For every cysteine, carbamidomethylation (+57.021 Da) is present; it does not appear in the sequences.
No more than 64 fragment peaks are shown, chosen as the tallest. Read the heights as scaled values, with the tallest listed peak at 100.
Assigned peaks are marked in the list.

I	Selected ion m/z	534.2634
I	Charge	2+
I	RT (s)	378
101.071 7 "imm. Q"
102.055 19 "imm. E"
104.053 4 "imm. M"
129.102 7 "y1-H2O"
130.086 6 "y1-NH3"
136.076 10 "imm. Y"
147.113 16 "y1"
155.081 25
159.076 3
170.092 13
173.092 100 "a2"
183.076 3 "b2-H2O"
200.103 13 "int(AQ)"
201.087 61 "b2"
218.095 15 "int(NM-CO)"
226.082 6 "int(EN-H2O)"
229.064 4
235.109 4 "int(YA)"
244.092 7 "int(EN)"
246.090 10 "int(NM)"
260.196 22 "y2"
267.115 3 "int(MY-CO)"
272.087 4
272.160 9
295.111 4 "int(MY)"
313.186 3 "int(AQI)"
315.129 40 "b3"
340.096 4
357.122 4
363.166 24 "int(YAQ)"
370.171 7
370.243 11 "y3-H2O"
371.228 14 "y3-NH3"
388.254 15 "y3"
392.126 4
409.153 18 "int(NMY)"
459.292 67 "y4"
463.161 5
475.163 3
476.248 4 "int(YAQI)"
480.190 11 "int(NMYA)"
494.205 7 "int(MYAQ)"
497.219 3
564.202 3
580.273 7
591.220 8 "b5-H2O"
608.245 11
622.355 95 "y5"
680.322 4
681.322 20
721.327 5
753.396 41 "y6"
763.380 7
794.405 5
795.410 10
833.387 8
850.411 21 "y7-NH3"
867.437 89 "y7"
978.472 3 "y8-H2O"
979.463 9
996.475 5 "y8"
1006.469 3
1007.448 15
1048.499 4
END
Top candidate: AENMYAQIK
Estimated probability: 99%
Chemical formula: C46H74N12O15S | Explained intensity: 80% | Order not fixed by the main ion series: none

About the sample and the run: The proteins had been digested by trypsin. Instrument used: Orbitrap Fusion Lumos.